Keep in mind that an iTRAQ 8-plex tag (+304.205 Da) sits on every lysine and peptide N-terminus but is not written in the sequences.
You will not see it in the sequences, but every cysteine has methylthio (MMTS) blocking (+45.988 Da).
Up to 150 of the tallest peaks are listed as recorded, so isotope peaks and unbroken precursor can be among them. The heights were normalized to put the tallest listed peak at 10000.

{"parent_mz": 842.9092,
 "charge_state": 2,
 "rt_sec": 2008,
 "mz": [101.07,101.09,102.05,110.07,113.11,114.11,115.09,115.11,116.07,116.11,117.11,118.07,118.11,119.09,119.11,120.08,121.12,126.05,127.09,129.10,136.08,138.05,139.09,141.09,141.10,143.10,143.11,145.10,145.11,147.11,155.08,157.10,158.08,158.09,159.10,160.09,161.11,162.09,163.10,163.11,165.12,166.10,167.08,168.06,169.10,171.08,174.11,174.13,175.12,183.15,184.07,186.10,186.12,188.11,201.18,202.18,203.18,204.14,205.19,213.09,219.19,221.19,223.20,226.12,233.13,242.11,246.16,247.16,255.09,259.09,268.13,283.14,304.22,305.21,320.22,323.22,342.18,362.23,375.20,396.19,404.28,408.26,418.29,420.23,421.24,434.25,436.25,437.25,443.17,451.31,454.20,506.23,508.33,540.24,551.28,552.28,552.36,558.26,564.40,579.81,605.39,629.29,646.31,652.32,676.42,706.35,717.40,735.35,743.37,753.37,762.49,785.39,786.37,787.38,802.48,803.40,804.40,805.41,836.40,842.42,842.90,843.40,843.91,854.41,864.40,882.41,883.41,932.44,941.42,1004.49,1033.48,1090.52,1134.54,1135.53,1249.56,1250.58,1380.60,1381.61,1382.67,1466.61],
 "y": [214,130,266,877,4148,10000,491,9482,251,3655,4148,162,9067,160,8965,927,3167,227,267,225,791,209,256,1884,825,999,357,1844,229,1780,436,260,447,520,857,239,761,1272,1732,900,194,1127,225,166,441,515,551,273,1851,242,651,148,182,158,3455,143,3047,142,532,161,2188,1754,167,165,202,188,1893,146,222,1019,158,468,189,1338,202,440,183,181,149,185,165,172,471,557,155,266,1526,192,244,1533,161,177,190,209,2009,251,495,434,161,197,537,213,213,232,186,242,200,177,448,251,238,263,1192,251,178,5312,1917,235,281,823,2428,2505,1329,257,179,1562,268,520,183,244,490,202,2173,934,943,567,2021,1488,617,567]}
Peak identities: y1 +R at 175.12; y2 +A at 246.16; y3 +E at 375.20; y6 +PFS at 706.35; y7 +P at 803.40; y8 +E at 932.44; y9 +T at 1033.48; y10 +T at 1134.54; y11 +D at 1249.56; b1 +M at 436.25; b2 +D at 551.28; b3 +T at 652.32; b4 +T at 753.37; b5 +E at 882.41; y1-NH3 at 158.09; y7-H2O at 785.39; y7-NH3 at 786.37; b4-H2O at 735.35; b5-H2O at 864.40; a1 at 408.26; a5 at 854.41; precursor^2+ at 842.90; int. PPFSEA at 629.29; immonium E at 102.05; tag ion at 305.21; reporter ion at 113.11; reporter ion at 114.11; reporter ion at 115.11; reporter ion at 116.11; reporter ion at 117.11; reporter ion at 118.11; reporter ion at 119.11; reporter ion at 121.12; y2 isotope at 247.16; b1 isotope at 437.25; b2 isotope at 552.28; y7-NH3 isotope at 787.38; y7 isotope at 804.40; y7 2nd isotope at 805.41; precursor^2+ isotope at 843.40; precursor^2+ 2nd isotope at 843.91; b5 isotope at 883.41
Interpretation: MDTTEPPFSEAR
ID confidence: 99%
Mods: only the fixed ones; Formula: C65[13C]7H113N18[15N]O25S; Calculated mass: 1683.8081 Da; Matched intensity: 61%; Cleavages seen: 9 of 11; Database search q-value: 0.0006; Stretches of unproven order: P7-S9

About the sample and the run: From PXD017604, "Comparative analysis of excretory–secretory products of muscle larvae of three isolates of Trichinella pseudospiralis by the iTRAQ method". The material is from Trichinella pseudospiralis. The sample: material: excretory-secretory products of muscle larvae; time: muscle larva stage; isolates mixed: USA, Australia, Russia (2 channels each). Digest: trypsin. Instrument = Q Exactive.